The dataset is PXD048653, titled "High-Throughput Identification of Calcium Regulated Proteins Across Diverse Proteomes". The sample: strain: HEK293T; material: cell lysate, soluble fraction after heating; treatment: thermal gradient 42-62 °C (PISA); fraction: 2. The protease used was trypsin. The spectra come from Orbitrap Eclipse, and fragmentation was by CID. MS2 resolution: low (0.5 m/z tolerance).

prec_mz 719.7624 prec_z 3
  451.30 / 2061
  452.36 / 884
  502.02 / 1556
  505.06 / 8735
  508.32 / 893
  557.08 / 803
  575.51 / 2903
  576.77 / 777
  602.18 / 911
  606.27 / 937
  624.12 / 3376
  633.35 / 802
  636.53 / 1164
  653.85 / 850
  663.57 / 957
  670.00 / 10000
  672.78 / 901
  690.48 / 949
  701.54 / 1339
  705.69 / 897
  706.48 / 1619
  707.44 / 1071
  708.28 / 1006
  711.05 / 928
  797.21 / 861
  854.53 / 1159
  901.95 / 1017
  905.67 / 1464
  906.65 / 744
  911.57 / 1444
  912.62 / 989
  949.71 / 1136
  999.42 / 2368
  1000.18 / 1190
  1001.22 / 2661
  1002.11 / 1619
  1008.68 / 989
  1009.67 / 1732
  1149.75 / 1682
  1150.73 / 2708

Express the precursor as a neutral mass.
(m/z − 1.00728) × 3 = 2156.265 Da.

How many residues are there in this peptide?
Peptide length = 13 residues.

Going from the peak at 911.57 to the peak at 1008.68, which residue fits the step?
Observed 97.11, residue mass 97.05, matched to proline (P).

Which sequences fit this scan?
(tmtpro)-RFSPIPFPPLSYK(tmtpro) (probable)

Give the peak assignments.
505.06: y(6)^2
624.12: b(8)^2
575.51: b(7)^2
451.30: y(1)
1149.75: b(7)
502.02: b(6)^2
905.67: b(5)
911.57: y(5)
701.54: y(3)
1008.68: y(6)
912.62: y(5) M+1
663.57: b(9)-H2O^2
672.78: b(9)^2
906.65: b(5) M+1

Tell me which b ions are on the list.
b5, b6, b7, b8 and b9.

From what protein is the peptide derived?
Pre-mRNA-processing-splicing factor 8 (PRPF8, Q6P2Q9), residues 821 to 833.

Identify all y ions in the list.
y1, y3, y5 and y6.